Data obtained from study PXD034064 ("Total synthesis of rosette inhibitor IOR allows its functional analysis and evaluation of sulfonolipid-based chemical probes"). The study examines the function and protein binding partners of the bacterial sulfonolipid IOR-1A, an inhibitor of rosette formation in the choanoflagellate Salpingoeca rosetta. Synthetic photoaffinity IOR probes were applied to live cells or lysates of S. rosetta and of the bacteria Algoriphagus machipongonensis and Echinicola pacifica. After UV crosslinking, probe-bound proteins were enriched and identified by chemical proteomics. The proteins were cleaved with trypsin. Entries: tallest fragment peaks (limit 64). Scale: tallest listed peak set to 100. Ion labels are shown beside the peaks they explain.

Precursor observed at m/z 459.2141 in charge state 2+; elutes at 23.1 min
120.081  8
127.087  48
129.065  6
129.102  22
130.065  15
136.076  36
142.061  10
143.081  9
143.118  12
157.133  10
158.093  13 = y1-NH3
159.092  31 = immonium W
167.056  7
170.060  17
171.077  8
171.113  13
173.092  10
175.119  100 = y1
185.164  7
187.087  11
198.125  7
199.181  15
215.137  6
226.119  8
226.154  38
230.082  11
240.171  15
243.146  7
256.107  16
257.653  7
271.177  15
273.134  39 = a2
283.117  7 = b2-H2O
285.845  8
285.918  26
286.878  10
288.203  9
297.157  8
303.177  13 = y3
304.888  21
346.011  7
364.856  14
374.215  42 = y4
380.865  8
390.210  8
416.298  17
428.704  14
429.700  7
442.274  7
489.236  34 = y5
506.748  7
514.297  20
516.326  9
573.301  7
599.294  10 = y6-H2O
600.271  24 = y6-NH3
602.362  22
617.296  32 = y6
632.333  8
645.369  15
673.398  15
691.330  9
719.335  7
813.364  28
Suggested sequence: NWQDAGAR (99%)
Modifications: none | Formula: C38H56N14O13 | Bonds covered: 5 of 7 | Source protein: Coatomer subunit alpha (PTSG_00437, F2TWH1) | Taxon: Salpingoeca rosetta | Neutral mass: 916.414 Da | Order taken from the database: N1-W2, G6-A7